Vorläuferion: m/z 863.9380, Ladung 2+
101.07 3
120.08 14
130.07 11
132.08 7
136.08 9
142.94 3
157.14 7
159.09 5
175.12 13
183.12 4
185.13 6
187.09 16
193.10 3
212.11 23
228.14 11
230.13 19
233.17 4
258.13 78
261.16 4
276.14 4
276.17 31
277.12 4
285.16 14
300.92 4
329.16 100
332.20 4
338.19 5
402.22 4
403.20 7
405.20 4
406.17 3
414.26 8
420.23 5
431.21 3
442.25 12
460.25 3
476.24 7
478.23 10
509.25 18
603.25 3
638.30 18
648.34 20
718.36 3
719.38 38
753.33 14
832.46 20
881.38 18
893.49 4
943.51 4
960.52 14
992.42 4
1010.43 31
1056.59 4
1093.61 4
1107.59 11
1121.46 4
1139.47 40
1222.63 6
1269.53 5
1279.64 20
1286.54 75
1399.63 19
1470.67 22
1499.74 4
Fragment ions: 175.12 = y1, 276.17 = y2, 478.23 = y4, 648.34 = y6, 719.38 = y7, 832.46 = y8, 960.52 = y9, 1107.59 = y10, 1222.63 = y11, 1279.64 = y12, 1499.74 = y14, 228.14 = b2, 285.16 = b3, 603.25 = b6-NH3, 101.07 = imm. Q, 120.08 = imm. F, 136.08 = imm. Y
Ranking: {"LNGYGDFQIAGLSDTR": 0.99}
Modified residues: none | Molecular formula: C75H115N21O26 | Calculated monoisotopic mass: 1725.8322 Da | Share of listed intensity explained: 27% | Bond coverage: 12 of 15 | Residues the ladder does not order: L1-N2, G11-L12, S13-D14

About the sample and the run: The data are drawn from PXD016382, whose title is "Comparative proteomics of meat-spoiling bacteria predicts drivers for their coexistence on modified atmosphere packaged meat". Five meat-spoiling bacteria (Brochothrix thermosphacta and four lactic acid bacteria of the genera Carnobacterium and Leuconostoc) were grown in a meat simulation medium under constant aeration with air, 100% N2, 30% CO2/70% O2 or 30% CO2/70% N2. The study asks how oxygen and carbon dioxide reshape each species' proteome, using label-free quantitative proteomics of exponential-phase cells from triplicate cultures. Sample conditions: material: bacterial cells; medium: meat simulation medium; time: exponential growth phase. The proteins were cleaved with trypsin. Peptides were fragmented with HCD and the spectra were recorded on Q Exactive HF-X.